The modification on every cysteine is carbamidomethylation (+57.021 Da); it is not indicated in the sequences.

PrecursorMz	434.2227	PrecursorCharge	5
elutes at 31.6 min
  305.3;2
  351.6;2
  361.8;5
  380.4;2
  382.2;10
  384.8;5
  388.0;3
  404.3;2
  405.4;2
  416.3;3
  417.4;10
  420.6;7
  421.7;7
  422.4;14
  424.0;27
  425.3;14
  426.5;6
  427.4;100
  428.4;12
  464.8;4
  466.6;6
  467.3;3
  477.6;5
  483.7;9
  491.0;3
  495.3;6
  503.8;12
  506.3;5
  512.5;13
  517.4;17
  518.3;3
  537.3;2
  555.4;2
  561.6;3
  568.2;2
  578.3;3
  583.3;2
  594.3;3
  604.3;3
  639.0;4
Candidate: KKLDFSGDDQTVHVAGGQHK, secure
Formula: C93H147N29O31
Theoretical neutral mass: 2166.0818 Da
Bond coverage: 4 of 19
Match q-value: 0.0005
Precursor neutral mass: 2166.077 Da
Assignments: 417.4 -> y8++, 517.4 -> y10++ +TV, 483.7 -> y14+++, 503.8 -> b9++

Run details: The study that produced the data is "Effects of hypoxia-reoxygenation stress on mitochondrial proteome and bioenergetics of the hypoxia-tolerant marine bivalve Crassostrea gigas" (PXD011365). Sampled organism(s): Magallana gigas. Recorded for this sample: material: gill mitochondria; extract: phosphoprotein-enriched mitochondrial proteins. Digestion protease: trypsin. The method of fragmentation was CID. Fragment masses are of low resolution, good to about 0.5 m/z.